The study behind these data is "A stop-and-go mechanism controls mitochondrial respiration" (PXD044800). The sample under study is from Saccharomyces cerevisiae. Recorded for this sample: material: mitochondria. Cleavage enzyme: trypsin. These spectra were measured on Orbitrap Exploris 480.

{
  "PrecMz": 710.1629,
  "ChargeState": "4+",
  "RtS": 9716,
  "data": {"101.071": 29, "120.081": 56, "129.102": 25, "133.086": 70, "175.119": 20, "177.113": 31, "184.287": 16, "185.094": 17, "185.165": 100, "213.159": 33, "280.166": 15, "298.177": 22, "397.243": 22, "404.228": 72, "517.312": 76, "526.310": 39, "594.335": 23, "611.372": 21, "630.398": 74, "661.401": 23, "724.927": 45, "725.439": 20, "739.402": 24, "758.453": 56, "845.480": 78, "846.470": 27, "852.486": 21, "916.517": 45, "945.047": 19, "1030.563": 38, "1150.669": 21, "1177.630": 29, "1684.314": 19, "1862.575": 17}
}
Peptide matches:
#1 VLPSIVNEVLKAVVAQFNASQLITQR, 0.90
PTMs: none | Molecular formula: C128H217N35O37 | Monoisotopic mass: 2836.6175 Da | Intensity explained: 65% | Cleavages seen: 12 of 25 | Protein's organism: Saccharomyces cerevisiae | Order not fixed by the main ion series: V1-L2, P3-S4, I5-E8, V9-Q16, T24-Q25
Interpreted peaks:
175.119,y1
404.228,y3
517.312,y4
630.398,y5
758.453,y6
845.480,y7
916.517,y8
1030.563,y9
1177.630,y10
213.159,b2
397.243,b4
852.486,b8
185.165,a2
185.094,PS internal
280.166,LPS-H2O internal
298.177,LPS internal
101.071,imm(Q)
120.081,imm(F)